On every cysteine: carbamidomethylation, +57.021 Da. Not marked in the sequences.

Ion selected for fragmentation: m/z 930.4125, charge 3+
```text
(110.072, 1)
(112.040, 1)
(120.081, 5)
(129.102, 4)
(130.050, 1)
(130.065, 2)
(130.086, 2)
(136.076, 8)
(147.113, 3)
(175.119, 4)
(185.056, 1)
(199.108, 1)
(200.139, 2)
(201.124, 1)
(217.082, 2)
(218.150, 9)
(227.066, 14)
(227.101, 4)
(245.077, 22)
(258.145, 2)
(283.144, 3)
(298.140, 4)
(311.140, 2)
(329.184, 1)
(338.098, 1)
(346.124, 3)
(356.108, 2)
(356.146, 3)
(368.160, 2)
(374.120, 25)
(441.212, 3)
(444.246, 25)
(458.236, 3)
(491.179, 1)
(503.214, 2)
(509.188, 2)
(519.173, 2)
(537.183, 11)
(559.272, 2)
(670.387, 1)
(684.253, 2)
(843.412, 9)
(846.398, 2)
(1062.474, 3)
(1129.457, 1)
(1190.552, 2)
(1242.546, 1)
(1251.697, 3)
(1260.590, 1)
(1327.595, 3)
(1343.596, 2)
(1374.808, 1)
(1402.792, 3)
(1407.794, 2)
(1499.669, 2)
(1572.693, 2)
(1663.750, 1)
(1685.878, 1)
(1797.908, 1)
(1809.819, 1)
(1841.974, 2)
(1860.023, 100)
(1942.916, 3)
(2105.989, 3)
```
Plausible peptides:
1. [Acetyl]-SDEYFYGVTLSASHQSETWDPEAK (prob. 0.99)
Modifications: acetylation on the N-terminus
Elemental formula: C124H173N29O45
Calculated monoisotopic mass: 2788.2140 Da
Cleavages seen: 14 of 23
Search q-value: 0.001
Observed mass: 2788.216 Da
Order taken from the database: G7-L10, S11-S13, H14-Q15, S16-E17, T18-W19, P21-E22
Annotation: 147.113 y(1), 218.150 y(2), 444.246 y(4), 559.272 y(5), 846.398 y(7), 1062.474 y(9), 1327.595 y(11), 1572.693 y(14), 1942.916 y(18), 2105.989 y(19), 130.050 b(1), 245.077 b(2), 374.120 b(3), 537.183 b(4), 684.253 b(5), 129.102 y(1)-H2O, 130.086 y(1)-NH3, 200.139 y(2)-H2O, 201.124 y(2)-NH3, 329.184 y(3)-H2O, 227.066 b(2)-H2O, 356.108 b(3)-H2O, 519.173 b(4)-H2O, 217.082 a(2), 346.124 a(3), 509.188 a(4), 199.108 int(PE-CO), 227.101 int(PE), 258.145 int(GVT), 283.144 int(YF-CO), 298.140 int(PEA), 311.140 int(YF), 368.160 int(FYG), 110.072 imm. H, 120.081 imm. F, 136.076 imm. Y

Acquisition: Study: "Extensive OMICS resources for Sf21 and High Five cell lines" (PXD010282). The study's record names Spodoptera frugiperda and Trichoplusia ni. Experimental condition: strain: Sf21; material: cells; extract: tryptic peptides, high pH reversed-phase prefractionated; method: MaxQuant Andromeda peak list, HCD FTMS. Digestion enzyme: trypsin. Peaks come from MaxQuant's processed lists, in which most multiply charged fragments are given as 1+.